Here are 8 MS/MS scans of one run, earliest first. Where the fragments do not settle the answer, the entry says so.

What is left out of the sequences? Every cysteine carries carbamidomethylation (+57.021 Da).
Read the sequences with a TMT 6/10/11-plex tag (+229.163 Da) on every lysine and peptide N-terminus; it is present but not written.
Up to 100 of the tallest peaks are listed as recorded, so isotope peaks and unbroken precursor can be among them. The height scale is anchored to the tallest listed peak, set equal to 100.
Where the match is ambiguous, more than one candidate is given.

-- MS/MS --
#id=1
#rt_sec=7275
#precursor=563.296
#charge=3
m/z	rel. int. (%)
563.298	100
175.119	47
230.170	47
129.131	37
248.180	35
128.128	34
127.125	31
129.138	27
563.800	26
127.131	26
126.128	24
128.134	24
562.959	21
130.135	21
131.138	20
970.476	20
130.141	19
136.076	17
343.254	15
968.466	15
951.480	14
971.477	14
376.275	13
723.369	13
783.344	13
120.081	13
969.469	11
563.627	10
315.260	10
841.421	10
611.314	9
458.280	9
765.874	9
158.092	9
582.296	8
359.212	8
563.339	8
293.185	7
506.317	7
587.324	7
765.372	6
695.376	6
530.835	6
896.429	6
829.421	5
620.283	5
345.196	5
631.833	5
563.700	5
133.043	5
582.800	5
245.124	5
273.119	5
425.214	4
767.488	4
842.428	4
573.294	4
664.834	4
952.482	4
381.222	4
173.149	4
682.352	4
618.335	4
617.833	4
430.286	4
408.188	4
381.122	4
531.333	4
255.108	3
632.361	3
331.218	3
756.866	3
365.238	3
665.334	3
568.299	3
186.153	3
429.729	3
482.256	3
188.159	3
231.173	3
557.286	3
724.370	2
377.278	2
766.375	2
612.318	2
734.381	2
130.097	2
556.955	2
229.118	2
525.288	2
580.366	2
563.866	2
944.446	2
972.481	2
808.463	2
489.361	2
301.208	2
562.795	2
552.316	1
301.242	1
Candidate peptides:
#1 EVERDFASVYSR with an M+1 precursor (99%)
Fragment annotation:
  175.12 y1
  425.21 y3
  611.31 y5
  682.35 y6
  829.42 y7
  944.45 y8
  664.83 y11++
  359.21 b1
  458.28 b2
  587.32 b3
  429.73 b5++
  582.30 b8++
  631.83 b9++
  158.09 y1-NH3
  245.12 y2-NH3
  408.19 y3-NH3
  841.42 b5-NH3
  573.29 b8-H2O++
  331.22 a1
  430.29 a2
  556.96 parent-H2O+++
  557.29 parent-NH3+++
  562.96 parent+++
  120.08 imm(F)
  136.08 imm(Y)
  230.17 cleaved tag
  126.13 reporter
  127.13 reporter
  127.13 reporter
  128.13 reporter
  128.13 reporter
  129.13 reporter
  129.14 reporter
  130.14 reporter
  130.14 reporter
  131.14 reporter
  231.17 cleaved tag isotope
  563.30 parent+++ isotope
  563.63 parent+++ 2nd isotope
  582.80 b8++ isotope
  612.32 y5 isotope
  665.33 y11++ isotope
  842.43 b5-NH3 isotope

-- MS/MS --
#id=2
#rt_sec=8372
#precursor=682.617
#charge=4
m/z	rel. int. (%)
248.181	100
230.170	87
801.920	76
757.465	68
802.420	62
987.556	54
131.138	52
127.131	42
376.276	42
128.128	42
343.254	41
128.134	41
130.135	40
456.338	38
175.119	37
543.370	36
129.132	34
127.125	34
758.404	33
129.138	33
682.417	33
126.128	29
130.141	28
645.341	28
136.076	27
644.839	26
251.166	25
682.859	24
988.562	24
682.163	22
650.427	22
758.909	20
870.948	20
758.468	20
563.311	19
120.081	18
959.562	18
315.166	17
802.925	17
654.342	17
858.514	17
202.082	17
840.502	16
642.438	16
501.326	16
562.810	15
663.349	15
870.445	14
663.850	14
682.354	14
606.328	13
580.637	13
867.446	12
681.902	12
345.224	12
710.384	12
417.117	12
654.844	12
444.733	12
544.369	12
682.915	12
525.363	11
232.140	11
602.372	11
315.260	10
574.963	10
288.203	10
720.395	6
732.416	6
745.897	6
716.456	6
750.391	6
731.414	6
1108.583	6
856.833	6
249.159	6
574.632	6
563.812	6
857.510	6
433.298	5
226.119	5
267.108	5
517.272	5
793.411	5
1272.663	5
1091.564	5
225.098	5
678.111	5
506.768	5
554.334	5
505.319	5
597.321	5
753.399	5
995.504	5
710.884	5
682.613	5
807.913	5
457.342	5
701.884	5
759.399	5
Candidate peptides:
#1 LISVDTEHSNIYLQNGPDRIGR with an M+1 precursor (99%)
Fragment annotation:
  175.12 y1
  232.14 y2
  345.22 y3
  501.33 y4
  251.17 y4++
  506.77 y9++
  563.31 y10++
  644.84 y11++
  758.40 y13++
  801.92 y14++
  870.45 y15++
  580.64 y15+++
  343.25 b1
  456.34 b2
  543.37 b3
  642.44 b4
  757.47 b5
  858.51 b6
  987.56 b7
  562.81 b8++
  606.33 b9++
  663.35 b10++
  753.40 y7-NH3
  867.45 y8-NH3
  995.50 y9-NH3
  1108.58 y10-NH3
  793.41 y14-NH3++
  525.36 b3-H2O
  840.50 b6-H2O
  597.32 b9-H2O++
  654.34 b10-H2O++
  315.26 a1
  959.56 a7
  678.11 parent-NH3++++
  202.08 SN internal
  225.10 HS internal
  267.11 EH internal
  315.17 SNI internal
  136.08 imm(Y)
  230.17 cleaved tag
  126.13 reporter
  127.13 reporter
  127.13 reporter
  128.13 reporter
  128.13 reporter
  129.13 reporter
  129.14 reporter
  130.14 reporter
  130.14 reporter
  131.14 reporter
  457.34 b2 isotope
  544.37 b3 isotope
  563.81 y10++ isotope
  645.34 y11++ isotope
  654.84 b10-H2O++ isotope
  663.85 b10++ isotope
  758.47 b5 isotope
  758.91 y13++ isotope
  802.42 y14++ isotope
  802.93 y14++ 2nd isotope
  870.95 y15++ isotope
  988.56 b7 isotope

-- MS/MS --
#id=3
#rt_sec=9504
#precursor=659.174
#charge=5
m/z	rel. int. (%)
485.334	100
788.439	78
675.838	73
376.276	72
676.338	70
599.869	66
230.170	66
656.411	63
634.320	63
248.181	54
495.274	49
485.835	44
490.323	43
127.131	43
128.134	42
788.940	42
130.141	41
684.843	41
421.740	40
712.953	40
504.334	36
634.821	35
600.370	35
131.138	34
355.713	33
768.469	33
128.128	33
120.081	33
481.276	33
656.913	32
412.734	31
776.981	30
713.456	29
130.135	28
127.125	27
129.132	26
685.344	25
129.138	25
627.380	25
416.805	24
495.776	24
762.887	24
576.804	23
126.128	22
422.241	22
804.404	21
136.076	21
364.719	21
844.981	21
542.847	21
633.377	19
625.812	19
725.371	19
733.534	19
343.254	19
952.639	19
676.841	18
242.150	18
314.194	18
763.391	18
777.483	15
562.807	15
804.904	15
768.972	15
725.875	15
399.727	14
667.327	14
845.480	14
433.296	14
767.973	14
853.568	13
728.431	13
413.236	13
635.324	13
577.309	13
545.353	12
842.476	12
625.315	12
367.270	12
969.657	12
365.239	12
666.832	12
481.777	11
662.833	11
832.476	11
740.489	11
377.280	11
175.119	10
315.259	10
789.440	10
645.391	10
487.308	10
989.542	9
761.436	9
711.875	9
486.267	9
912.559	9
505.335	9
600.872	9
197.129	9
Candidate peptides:
#1 LFHTNFYDTVGTIQLINDHVKK with an M+1 precursor (99%)
Fragment annotation:
  376.28 y1
  733.53 y2
  367.27 y2++
  416.81 y3++
  969.66 y4
  485.33 y4++
  542.85 y5++
  599.87 y6++
  656.41 y7++
  712.95 y8++
  776.98 y9++
  912.56 y12++
  343.25 b1
  490.32 b2
  627.38 b3
  314.19 b3++
  728.43 b4
  364.72 b4++
  842.48 b5
  421.74 b5++
  989.54 b6
  495.27 b6++
  576.80 b7++
  634.32 b8++
  684.84 b9++
  762.89 b11++
  952.64 y4-NH3
  767.97 y9-H2O++
  768.47 y9-NH3++
  355.71 b4-H2O++
  412.73 b5-H2O++
  486.27 b6-H2O++
  625.32 b8-H2O++
  625.81 b8-NH3++
  675.84 b9-H2O++
  725.37 b10-H2O++
  804.40 b12-H2O++
  315.26 a1
  242.15 IQ internal
  120.08 imm(F)
  136.08 imm(Y)
  230.17 cleaved tag
  126.13 reporter
  127.13 reporter
  127.13 reporter
  128.13 reporter
  128.13 reporter
  129.13 reporter
  129.14 reporter
  130.14 reporter
  130.14 reporter
  131.14 reporter
  377.28 y1 isotope
  413.24 b5-H2O++ isotope
  422.24 b5++ isotope
  485.84 y4++ isotope
  495.78 b6++ isotope
  577.31 b7++ isotope
  600.37 y6++ isotope
  600.87 y6++ 2nd isotope
  634.82 b8++ isotope
  635.32 b8++ 2nd isotope
  656.91 y7++ isotope
  676.34 b9-H2O++ isotope
  676.84 b9-H2O++ 2nd isotope
  685.34 b9++ isotope
  713.46 y8++ isotope
  725.88 b10-H2O++ isotope
  763.39 b11++ isotope
  768.97 y9-NH3++ isotope
  777.48 y9++ isotope
  804.90 b12-H2O++ isotope

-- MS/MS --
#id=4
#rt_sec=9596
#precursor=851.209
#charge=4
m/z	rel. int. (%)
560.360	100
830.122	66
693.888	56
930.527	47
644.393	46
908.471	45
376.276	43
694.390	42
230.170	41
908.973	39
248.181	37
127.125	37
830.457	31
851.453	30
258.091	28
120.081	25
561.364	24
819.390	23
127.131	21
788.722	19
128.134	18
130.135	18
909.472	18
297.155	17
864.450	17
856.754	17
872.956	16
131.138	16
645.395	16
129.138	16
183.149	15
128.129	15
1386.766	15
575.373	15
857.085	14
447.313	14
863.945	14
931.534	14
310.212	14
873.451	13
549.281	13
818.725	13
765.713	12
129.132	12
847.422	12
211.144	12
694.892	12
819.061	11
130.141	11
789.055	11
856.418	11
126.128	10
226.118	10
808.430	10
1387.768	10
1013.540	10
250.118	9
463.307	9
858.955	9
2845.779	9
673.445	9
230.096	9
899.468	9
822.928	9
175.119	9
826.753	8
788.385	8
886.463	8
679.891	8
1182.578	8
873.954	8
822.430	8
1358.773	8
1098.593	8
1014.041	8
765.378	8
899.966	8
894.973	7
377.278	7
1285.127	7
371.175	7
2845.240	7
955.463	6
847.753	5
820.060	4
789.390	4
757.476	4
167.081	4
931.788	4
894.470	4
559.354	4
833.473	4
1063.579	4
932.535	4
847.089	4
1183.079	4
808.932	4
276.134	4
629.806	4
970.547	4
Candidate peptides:
#1 SVLRPSQFGGQPCTAPLVAFQPCIPSK with an M+1 precursor (60%)
#2 SVLRPSQFGGQPCTAPLVAFQ[Deamidated]PCIPSK (40%)
Either deamidation, or the instrument picked a heavier isotope.
Fragment annotation (first sequence):
  376.28 y1
  463.31 y2
  560.36 y3
  673.45 y4
  833.47 y5
  930.53 y6
  1386.77 b11
  693.89 b11++
  822.43 b13++
  872.96 b14++
  908.47 b15++
  1013.54 b17++
  1098.59 b19++
  863.95 b14-H2O++
  899.47 b15-H2O++
  1358.77 a11
  310.21 PLV internal
  371.18 PCI internal
  120.08 imm(F)
  230.17 cleaved tag
  126.13 reporter
  127.13 reporter
  127.13 reporter
  128.13 reporter
  128.13 reporter
  129.13 reporter
  129.14 reporter
  130.14 reporter
  130.14 reporter
  131.14 reporter
  377.28 y1 isotope
  561.36 y3 isotope
  694.39 b11++ isotope
  694.89 b11++ 2nd isotope
  822.93 b13++ isotope
  864.45 b14-H2O++ isotope
  873.45 b14++ isotope
  873.95 b14++ 2nd isotope
  899.97 b15-H2O++ isotope
  908.97 b15++ isotope
  909.47 b15++ 2nd isotope
  931.53 y6 isotope
  932.54 y6 2nd isotope
  1014.04 b17++ isotope
  1387.77 b11 isotope

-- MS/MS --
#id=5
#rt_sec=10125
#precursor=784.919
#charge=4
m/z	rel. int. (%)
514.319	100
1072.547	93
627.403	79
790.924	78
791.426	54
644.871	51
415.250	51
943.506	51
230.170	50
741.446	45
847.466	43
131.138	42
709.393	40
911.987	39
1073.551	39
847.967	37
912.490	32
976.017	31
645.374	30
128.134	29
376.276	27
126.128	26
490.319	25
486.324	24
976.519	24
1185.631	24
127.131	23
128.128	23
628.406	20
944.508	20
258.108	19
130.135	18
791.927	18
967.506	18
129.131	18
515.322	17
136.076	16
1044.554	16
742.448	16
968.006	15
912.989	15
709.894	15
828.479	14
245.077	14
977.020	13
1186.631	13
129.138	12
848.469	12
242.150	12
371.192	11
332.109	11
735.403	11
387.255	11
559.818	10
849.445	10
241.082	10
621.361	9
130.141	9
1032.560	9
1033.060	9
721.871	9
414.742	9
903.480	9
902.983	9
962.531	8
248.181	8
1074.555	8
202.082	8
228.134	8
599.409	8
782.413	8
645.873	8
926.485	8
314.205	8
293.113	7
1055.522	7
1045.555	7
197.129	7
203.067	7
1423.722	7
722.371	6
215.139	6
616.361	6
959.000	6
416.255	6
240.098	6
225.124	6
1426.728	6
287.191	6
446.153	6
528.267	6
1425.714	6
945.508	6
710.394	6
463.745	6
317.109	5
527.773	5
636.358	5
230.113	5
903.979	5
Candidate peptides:
#1 GQVLNSDELQELYEGLRLNNMNK with an M+1 precursor (99%)
Fragment annotation:
  376.28 y1
  490.32 y2
  621.36 y3
  735.40 y4
  849.45 y5
  962.53 y6
  559.82 y7++
  616.36 y8++
  644.87 y9++
  709.39 y10++
  790.92 y11++
  847.47 y12++
  911.99 y13++
  976.02 y14++
  1032.56 y15++
  287.19 b1
  415.25 b2
  514.32 b3
  627.40 b4
  741.45 b5
  828.48 b6
  943.51 b7
  1072.55 b8
  1185.63 b9
  636.36 y9-NH3++
  782.41 y11-NH3++
  902.98 y13-H2O++
  967.51 y14-NH3++
  926.49 b7-NH3
  1055.52 b8-NH3
  1425.71 b11-NH3
  387.26 a2
  486.32 a3
  599.41 a4
  1044.55 a8
  202.08 NS internal
  203.07 SD internal
  228.13 QV internal
  230.11 QE-CO internal
  240.10 QE-H2O internal
  242.15 LQ internal
  245.08 DE internal
  258.11 QE internal
  293.11 YE internal
  317.11 NSD internal
  332.11 SDE internal
  371.19 ELQ internal
  446.15 NSDE internal
  136.08 imm(Y)
  230.17 cleaved tag
  126.13 reporter
  127.13 reporter
  128.13 reporter
  128.13 reporter
  129.13 reporter
  129.14 reporter
  130.14 reporter
  130.14 reporter
  131.14 reporter
  416.26 b2 isotope
  515.32 b3 isotope
  628.41 b4 isotope
  645.37 y9++ isotope
  645.87 y9++ 2nd isotope
  709.89 y10++ isotope
  710.39 y10++ 2nd isotope
  742.45 b5 isotope
  791.43 y11++ isotope
  791.93 y11++ 2nd isotope
  847.97 y12++ isotope
  848.47 y12++ 2nd isotope
  903.48 y13-H2O++ isotope
  903.98 y13-H2O++ 2nd isotope
  912.49 y13++ isotope
  912.99 y13++ 2nd isotope
  944.51 b7 isotope
  945.51 b7 2nd isotope
  968.01 y14-NH3++ isotope
  976.52 y14++ isotope
  977.02 y14++ 2nd isotope
  1033.06 y15++ isotope
  1045.56 a8 isotope
  1073.55 b8 isotope
  1074.56 b8 2nd isotope
  1186.63 b9 isotope
  1426.73 b11-NH3 isotope

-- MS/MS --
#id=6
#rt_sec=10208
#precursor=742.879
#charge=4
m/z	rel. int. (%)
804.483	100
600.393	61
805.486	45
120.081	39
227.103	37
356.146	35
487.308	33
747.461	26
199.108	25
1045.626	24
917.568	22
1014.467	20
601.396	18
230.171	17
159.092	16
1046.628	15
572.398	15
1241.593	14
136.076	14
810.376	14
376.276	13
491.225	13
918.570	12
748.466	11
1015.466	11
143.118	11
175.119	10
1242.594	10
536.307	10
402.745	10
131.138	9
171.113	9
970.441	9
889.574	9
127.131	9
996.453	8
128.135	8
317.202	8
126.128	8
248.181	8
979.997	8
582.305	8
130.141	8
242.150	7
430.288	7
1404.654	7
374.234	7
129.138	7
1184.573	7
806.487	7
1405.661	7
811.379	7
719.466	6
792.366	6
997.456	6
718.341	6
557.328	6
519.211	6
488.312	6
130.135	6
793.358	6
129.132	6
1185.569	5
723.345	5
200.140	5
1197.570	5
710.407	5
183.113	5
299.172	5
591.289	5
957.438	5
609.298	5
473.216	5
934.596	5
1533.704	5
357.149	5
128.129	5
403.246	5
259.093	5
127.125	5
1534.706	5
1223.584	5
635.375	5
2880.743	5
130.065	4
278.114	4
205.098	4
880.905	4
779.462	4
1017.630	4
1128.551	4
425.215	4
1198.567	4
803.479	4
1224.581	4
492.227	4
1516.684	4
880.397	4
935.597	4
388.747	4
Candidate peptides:
#1 SLGLFGLQVPEEYGGLGFSNTM[Oxidation]YSR with an M+1 precursor (85%)
Fragment annotation:
  175.12 y1
  425.22 y3
  317.20 b1
  430.29 b2
  487.31 b3
  600.39 b4
  747.46 b5
  804.48 b6
  917.57 b7
  1045.63 b8
  278.11 y4-NH3++
  609.30 y5-CH4SO
  723.35 y6-CH4SO
  810.38 y7-CH4SO
  957.44 y8-CH4SO
  1014.47 y9-CH4SO
  1184.57 y11-CH4SO
  1241.59 y12-CH4SO
  1404.65 y13-CH4SO
  1533.70 y14-CH4SO
  572.40 a4
  719.47 a5
  889.57 a7
  1017.63 a8
  299.17 GLQ internal
  356.15 PEE internal
  519.21 PEEY internal
  120.08 imm(F)
  136.08 imm(Y)
  230.17 cleaved tag
  126.13 reporter
  127.13 reporter
  127.13 reporter
  128.13 reporter
  128.14 reporter
  129.13 reporter
  129.14 reporter
  130.14 reporter
  130.14 reporter
  131.14 reporter
  357.15 PEE internal isotope
  488.31 b3 isotope
  601.40 b4 isotope
  748.47 b5 isotope
  805.49 b6 isotope
  806.49 b6 2nd isotope
  811.38 y7-CH4SO isotope
  918.57 b7 isotope
  1015.47 y9-CH4SO isotope
  1046.63 b8 isotope
  1185.57 y11-CH4SO isotope
  1242.59 y12-CH4SO isotope
  1405.66 y13-CH4SO isotope
  1534.71 y14-CH4SO isotope

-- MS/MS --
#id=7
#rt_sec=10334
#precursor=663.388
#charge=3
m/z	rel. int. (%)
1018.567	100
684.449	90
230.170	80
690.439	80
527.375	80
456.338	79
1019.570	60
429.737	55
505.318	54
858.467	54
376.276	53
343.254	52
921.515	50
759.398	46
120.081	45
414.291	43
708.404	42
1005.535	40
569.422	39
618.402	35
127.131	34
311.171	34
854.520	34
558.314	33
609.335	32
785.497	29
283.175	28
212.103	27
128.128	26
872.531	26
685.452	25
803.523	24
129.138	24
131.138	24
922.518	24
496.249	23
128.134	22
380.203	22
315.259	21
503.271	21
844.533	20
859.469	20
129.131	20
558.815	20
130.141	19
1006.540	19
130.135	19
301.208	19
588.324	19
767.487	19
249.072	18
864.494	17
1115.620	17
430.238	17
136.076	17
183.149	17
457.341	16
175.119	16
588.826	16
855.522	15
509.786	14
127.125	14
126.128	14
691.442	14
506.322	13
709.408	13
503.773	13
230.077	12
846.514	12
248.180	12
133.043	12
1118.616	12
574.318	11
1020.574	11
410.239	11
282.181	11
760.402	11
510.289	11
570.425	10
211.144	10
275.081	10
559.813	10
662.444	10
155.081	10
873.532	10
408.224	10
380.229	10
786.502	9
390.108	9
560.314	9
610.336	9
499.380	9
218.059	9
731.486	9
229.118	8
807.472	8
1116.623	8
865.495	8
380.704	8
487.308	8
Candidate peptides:
#1 LLLDTSPPGGVVLSSFR with an M+1 precursor (99%)
Fragment annotation:
  175.12 y1
  496.25 y4
  609.34 y5
  708.40 y6
  807.47 y7
  864.49 y8
  921.52 y9
  1018.57 y10
  509.79 y10++
  1115.62 y11
  558.31 y11++
  343.25 b1
  456.34 b2
  569.42 b3
  684.45 b4
  785.50 b5
  872.53 b6
  767.49 b5-H2O
  854.52 b6-H2O
  315.26 a1
  844.53 a6
  212.10 PGG internal
  311.17 PGGV internal
  408.22 PPGGV internal
  410.24 PGGVV internal
  120.08 imm(F)
  230.17 cleaved tag
  126.13 reporter
  127.13 reporter
  127.13 reporter
  128.13 reporter
  128.13 reporter
  129.13 reporter
  129.14 reporter
  130.14 reporter
  130.14 reporter
  131.14 reporter
  457.34 b2 isotope
  510.29 y10++ isotope
  558.82 y11++ isotope
  570.43 b3 isotope
  610.34 y5 isotope
  685.45 b4 isotope
  709.41 y6 isotope
  786.50 b5 isotope
  855.52 b6-H2O isotope
  865.50 y8 isotope
  873.53 b6 isotope
  922.52 y9 isotope
  1019.57 y10 isotope
  1020.57 y10 2nd isotope
  1116.62 y11 isotope

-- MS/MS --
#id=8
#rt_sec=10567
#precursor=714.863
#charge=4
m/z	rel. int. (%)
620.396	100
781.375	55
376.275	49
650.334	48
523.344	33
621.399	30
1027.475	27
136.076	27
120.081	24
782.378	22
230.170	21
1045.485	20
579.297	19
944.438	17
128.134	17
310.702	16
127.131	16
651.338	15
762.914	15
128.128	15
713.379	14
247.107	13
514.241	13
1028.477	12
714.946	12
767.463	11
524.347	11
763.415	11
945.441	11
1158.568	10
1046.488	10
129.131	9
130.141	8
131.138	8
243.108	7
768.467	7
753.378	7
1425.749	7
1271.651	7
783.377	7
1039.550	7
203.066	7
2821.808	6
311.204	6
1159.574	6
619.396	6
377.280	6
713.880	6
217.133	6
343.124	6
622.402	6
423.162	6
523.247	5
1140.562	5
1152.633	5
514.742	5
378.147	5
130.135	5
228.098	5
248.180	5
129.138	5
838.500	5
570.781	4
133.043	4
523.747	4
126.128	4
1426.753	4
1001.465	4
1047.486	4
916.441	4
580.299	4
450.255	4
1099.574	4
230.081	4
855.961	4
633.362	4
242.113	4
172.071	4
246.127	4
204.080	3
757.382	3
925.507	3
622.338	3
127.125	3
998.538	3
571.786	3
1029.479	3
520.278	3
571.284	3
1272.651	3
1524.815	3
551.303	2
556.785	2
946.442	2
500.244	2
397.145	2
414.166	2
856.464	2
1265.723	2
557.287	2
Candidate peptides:
#1 GYEAMYTLLGNANGATCAFPFK with an M+2 precursor (75%)
#2 GYEAMYTLLGNAN[Deamidated]GATCAFPFK with an M+1 precursor (20%)
Either deamidation, or the instrument picked a heavier isotope.
Fragment annotation (first sequence):
  376.28 y1
  523.34 y2
  620.40 y3
  310.70 y3++
  767.46 y4
  838.50 y5
  998.54 y6
  1099.57 y7
  450.26 b2
  579.30 b3
  650.33 b4
  781.38 b5
  944.44 b6
  1045.49 b7
  1158.57 b8
  1271.65 b9
  1027.48 b7-H2O
  1140.56 b8-H2O
  551.30 a3
  622.34 a4
  753.38 a5
  916.44 a6
  172.07 GN internal
  243.11 GNA internal
  120.08 imm(F)
  133.04 imm(C(cam))
  136.08 imm(Y)
  230.17 cleaved tag
  126.13 reporter
  127.13 reporter
  127.13 reporter
  128.13 reporter
  128.13 reporter
  129.13 reporter
  129.14 reporter
  130.14 reporter
  130.14 reporter
  131.14 reporter
  311.20 y3++ isotope
  377.28 y1 isotope
  524.35 y2 isotope
  580.30 b3 isotope
  621.40 y3 isotope
  622.40 y3 2nd isotope
  651.34 b4 isotope
  768.47 y4 isotope
  782.38 b5 isotope
  783.38 b5 2nd isotope
  945.44 b6 isotope
  946.44 b6 2nd isotope
  1028.48 b7-H2O isotope
  1029.48 b7-H2O 2nd isotope
  1046.49 b7 isotope
  1047.49 b7 2nd isotope
  1159.57 b8 isotope
  1272.65 b9 isotope

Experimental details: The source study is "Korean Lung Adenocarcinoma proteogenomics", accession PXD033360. Species of origin: Homo sapiens. Sample details: material: lung tissue; clinical group: never-smoker lung adenocarcinoma without EGFR or ALK alteration; extract: tryptic peptides, high-pH reversed-phase fraction, global proteome; fraction: 23. Peptides were generated by digestion with trypsin. Instrument: Q Exactive, HCD.